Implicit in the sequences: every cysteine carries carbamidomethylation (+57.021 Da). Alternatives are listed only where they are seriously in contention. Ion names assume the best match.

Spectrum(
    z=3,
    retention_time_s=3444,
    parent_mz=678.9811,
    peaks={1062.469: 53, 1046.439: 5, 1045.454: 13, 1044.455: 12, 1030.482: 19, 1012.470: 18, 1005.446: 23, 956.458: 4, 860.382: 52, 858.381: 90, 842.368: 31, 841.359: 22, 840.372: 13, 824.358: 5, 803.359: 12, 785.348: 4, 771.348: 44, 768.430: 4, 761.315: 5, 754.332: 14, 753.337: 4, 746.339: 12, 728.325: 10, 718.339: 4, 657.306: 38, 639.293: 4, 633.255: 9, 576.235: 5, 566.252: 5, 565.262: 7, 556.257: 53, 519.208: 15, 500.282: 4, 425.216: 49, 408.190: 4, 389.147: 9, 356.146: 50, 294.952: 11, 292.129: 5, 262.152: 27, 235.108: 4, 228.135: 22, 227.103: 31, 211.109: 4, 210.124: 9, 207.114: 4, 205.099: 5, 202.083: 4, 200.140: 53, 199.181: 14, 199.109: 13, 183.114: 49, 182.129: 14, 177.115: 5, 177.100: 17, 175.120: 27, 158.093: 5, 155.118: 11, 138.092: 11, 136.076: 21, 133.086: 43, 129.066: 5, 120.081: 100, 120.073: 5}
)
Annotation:
- Imm-F, 120.081
- Imm-Y, 136.076
- y1-NH3, 158.093
- y1, 175.120
- internal-PE-CO, 199.109
- a2, 200.140
- internal-SN, 202.083
- internal-GF, 205.099
- internal-FS-CO, 207.114
- b2-H2O, 210.124
- b2-NH3, 211.109
- internal-PE, 227.103
- b2, 228.135
- internal-FS, 235.108
- y2, 262.152
- internal-GFS, 292.129
- internal-PEE, 356.146
- y3-NH3, 408.190
- y3, 425.216
- internal-PEEY, 519.208
- y4, 556.257
- b5-H2O, 565.262
- b5-NH3, 566.252
- internal-PEEYG, 576.235
- internal-PEEYGG, 633.255
- y5-H2O, 639.293
- y5, 657.306
- a6, 718.339
- b6-H2O, 728.325
- b6, 746.339
- y6-H2O, 753.337
- y6, 771.348
- b7-H2O, 785.348
- b7, 803.359
- y7-H2O, 840.372
- y7-NH3, 841.359
- b8-H2O, 842.368
- y7, 858.381
- b8, 860.382
- y8, 1005.446
- b10-H2O, 1012.470
- b10, 1030.482
- y9-H2O, 1044.455
- y9-NH3, 1045.454
- y9, 1062.469
Possible peptides:
* QVPEEYGGLGFSNTMYSR (almost certain)
PTMs: none; Chemical formula: C89H131N23O30S; Calculated mass: 2033.9153 Da; Precursor error: +3.0 ppm; Matched intensity: 81%; Protein match: Complex I assembly factor ACAD9, mitochondrial (ACAD9, Q9H845); Residues: 110-127; Observed mass: 2033.921 Da

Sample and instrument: The sample was sourced from Homo sapiens. Fragmentation used: HCD.